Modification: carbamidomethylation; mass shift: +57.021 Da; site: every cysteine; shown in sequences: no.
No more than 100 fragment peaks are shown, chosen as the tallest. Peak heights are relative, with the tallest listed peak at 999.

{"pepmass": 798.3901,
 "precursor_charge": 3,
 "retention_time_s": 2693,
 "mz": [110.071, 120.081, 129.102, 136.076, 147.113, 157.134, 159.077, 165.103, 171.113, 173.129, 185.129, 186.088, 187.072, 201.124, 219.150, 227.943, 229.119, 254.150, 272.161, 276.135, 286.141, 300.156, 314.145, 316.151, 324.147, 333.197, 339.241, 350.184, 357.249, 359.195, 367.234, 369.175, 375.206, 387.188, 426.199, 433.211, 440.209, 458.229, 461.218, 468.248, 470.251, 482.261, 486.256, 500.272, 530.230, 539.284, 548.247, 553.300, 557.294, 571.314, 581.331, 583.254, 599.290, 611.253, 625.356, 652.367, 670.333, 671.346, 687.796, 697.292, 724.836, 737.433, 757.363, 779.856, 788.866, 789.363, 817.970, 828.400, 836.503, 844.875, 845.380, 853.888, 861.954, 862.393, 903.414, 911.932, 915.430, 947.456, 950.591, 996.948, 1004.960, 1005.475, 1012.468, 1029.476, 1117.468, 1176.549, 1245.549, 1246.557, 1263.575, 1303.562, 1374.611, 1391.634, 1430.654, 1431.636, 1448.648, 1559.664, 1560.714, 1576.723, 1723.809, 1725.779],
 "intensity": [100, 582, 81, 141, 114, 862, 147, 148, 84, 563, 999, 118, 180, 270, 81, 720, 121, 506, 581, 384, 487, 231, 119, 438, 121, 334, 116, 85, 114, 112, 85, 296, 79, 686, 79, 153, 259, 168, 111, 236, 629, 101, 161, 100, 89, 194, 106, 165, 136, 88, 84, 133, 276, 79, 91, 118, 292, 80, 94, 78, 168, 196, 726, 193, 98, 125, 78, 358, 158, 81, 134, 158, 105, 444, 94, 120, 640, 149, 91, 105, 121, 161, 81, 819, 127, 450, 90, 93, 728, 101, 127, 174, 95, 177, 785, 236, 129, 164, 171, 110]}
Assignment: IASIDAVFQGQSFNSASAEHWK
Chance of being right: 0.99
Modified residues: none; Elemental formula: C107H157N29O34; Theoretical neutral mass: 2392.1448 Da; Precursor mass error: +1.5 ppm; Share of listed intensity explained: 78%; Bonds covered: 20 of 21; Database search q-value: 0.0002; Protein's organism: Heterocephalus glaber; Neutral mass: 2392.148 Da
Fragment ions: Imm-H 110.071; Imm-F 120.081; y1-H2O 129.102; y1 147.113; a2 157.134; internal AS 159.077; internal AV 171.113; internal SI-CO 173.129; b2 185.129; internal QG 186.088; internal DA 187.072; internal SI 201.124; internal ID 229.119; b3-H2O 254.150; b3 272.161; internal FQ 276.135; internal DAV 286.141; y4^2+ 300.156; internal QGQ 314.145; internal SID 316.151; internal HW 324.147; y2 333.197; b4-H2O 367.234; internal VFQ 375.206; internal ASID 387.188; internal DAVF 433.211; y8^2+ 458.229; internal FQGQ 461.218; y3 470.251; b5-H2O 482.261; b5 500.272; b6-H2O 553.300; b6 571.314; y4 599.290; b7-H2O 652.367; y5 670.333; y12-NH3^2+ 687.796; y13^2+ 724.836; y6 757.363; y14-H2O^2+ 779.856; y14^2+ 788.866; y14^2+ isotope 789.363; y7 828.400; y15-NH3^2+ 853.888; y15^2+ 862.393; y16-NH3^2+ 903.414; y16^2+ 911.932; y8 915.430; y17^2+ 947.456; y18^2+ 1004.960; y9-NH3 1012.468; y9 1029.476; y10 1176.549; y11-H2O 1245.549; y11-NH3 1246.557; y11 1263.575; y12-NH3 1374.611; y12 1391.634; y13-H2O 1430.654; y13-NH3 1431.636; y13 1448.648; y14-NH3 1559.664; y14 1576.723; b17 1723.809

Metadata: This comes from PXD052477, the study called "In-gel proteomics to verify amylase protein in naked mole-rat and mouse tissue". Species listed for the study: Mus musculus and Heterocephalus glaber. Recorded for this sample: extract: in-gel tryptic digest. Cleaved with trypsin. Mass spectrometer: Orbitrap Exploris 480. Fragmentation method: HCD.